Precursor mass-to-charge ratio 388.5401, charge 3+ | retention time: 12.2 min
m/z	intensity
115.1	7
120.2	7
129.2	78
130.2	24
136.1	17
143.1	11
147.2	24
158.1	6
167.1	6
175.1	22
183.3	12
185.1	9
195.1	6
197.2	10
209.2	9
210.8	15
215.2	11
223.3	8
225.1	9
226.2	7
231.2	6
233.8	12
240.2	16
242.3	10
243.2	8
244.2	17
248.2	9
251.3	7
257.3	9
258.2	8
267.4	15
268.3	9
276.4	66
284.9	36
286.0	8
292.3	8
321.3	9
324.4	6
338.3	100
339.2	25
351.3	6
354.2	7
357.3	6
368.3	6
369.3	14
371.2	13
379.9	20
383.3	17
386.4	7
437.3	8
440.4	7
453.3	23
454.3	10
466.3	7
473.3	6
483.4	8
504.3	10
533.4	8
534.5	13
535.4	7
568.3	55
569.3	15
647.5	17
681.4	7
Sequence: KKEPIDDYR
Conf.: 0.99
Runners-up: none close
Chemical formula: C51H82N14O17
Monoisotopic mass: 1162.5982 Da
Error: +0.2 ppm
Backbone bonds with an ion: 7 of 8
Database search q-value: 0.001
Measured neutral mass: 1162.598 Da
What each peak is:
115.1	7	unknown
120.2	7	unknown
129.2	78	b2++
130.2	24	unknown
136.1	17	imm. Y
143.1	11	unknown
147.2	24	unknown
158.1	6	unknown
167.1	6	unknown
175.1	22	y1
183.3	12	unknown
185.1	9	unknown
195.1	6	unknown
197.2	10	unknown
209.2	9	unknown
210.8	15	unknown
215.2	11	unknown
223.3	8	unknown
225.1	9	unknown
226.2	7	unknown
231.2	6	unknown
233.8	12	unknown
240.2	16	b2-NH3
242.3	10	b4++
243.2	8	unknown
244.2	17	unknown
248.2	9	unknown
251.3	7	unknown
257.3	9	b2
258.2	8	unknown
267.4	15	unknown
268.3	9	unknown
276.4	66	b7+++
284.9	36	y4++
286.0	8	unknown
292.3	8	unknown
321.3	9	unknown
324.4	6	unknown
338.3	100	y2
339.2	25	unknown
351.3	6	unknown
354.2	7	unknown
357.3	6	unknown
368.3	6	b3-H2O
369.3	14	b3-NH3
371.2	13	unknown
379.9	20	unknown
383.3	17	unknown
386.4	7	b3
437.3	8	unknown
440.4	7	unknown
453.3	23	y3
454.3	10	unknown
466.3	7	unknown
473.3	6	unknown
483.4	8	b4
504.3	10	unknown
533.4	8	unknown
534.5	13	unknown
535.4	7	unknown
568.3	55	y4
569.3	15	y4 isotope
647.5	17	unknown
681.4	7	y5

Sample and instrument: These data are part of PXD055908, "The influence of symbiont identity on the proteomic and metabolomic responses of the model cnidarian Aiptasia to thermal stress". The biological material was derived from Exaiptasia diaphana. Sample conditions: material: host tissue fraction (symbionts removed). The proteins were cleaved with trypsin. Instrument: Orbitrap Fusion Lumos, HCD. Fragments were measured at unit resolution, so match them within 0.5 m/z.